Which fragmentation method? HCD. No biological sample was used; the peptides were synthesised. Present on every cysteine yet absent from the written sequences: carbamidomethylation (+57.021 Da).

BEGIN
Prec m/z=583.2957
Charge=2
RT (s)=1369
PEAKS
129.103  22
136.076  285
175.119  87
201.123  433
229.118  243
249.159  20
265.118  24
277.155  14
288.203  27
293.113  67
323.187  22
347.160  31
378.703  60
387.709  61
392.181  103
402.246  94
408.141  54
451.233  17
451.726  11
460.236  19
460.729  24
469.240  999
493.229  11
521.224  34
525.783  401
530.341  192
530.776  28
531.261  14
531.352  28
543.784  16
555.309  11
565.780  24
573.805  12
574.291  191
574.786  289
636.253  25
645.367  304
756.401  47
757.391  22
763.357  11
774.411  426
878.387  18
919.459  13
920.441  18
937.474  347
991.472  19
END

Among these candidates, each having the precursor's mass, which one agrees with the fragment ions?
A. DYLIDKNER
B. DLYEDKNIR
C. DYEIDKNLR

Candidate B: DLYEDKNIR.

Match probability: 99%
Peak annotations: {"136.08": "immonium Y", "175.12": "y1+", "201.12": "a2+", "229.12": "b2+", "249.16": "internal LY-CO", "265.12": "internal YE-CO", "277.16": "internal LY", "288.20": "y2+", "293.11": "internal YE", "323.19": "y5++", "378.70": "y6-H2O++", "387.71": "y6++", "392.18": "b3+", "402.25": "y3+", "408.14": "internal YED", "460.24": "y7-H2O++", "460.73": "y7-NH3++", "469.24": "y7++", "493.23": "a4+", "521.22": "b4+", "525.78": "y8++", "530.34": "y4+", "574.29": "precursor-H2O++", "574.79": "precursor-NH3++", "636.25": "b5+", "645.37": "y5+", "756.40": "y6-H2O+", "757.39": "y6-NH3+", "774.41": "y6+", "878.39": "b7+", "919.46": "y7-H2O+", "920.44": "y7-NH3+", "937.47": "y7+", "991.47": "b8+"}